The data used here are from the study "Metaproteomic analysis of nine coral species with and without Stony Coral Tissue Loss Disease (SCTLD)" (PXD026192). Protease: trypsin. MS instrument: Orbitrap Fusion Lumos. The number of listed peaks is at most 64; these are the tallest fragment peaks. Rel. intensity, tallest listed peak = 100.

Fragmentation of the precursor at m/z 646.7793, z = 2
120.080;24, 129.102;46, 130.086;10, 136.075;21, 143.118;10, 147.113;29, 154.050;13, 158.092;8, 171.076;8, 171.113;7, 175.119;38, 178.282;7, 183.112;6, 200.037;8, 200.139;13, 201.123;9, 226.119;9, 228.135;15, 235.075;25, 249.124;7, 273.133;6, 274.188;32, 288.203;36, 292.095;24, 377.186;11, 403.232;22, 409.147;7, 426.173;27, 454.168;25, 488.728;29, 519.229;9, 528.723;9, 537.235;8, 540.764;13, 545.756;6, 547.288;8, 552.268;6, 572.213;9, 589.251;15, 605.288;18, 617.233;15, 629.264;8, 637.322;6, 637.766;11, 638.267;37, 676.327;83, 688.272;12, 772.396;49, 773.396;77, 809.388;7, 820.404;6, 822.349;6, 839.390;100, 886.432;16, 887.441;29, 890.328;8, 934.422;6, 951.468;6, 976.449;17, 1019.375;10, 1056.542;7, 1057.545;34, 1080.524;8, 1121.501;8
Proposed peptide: DSNHYASDEVR [0.99]
Modified residues: none
Molecular formula: C52H77N17O22
Monoisotopic mass: 1291.5429 Da
Intensity explained: 44%
Bonds covered: 8 of 10
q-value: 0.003
Identified fragments: 175.119 y_1, 274.188 y_2, 403.232 y_3, 605.288 y_5, 676.327 y_6, 839.390 y_7, 976.449 y_8, 488.728 y_8^2, 545.756 y_9^2, 454.168 b_4, 617.233 b_5, 688.272 b_6, 890.328 b_8, 1019.375 b_9, 158.092 y_1-NH3, 537.235 y_9-NH3^2, 426.173 a_4, 637.766 precursor-H2O^2, 638.267 precursor-NH3^2, 136.075 immonium Y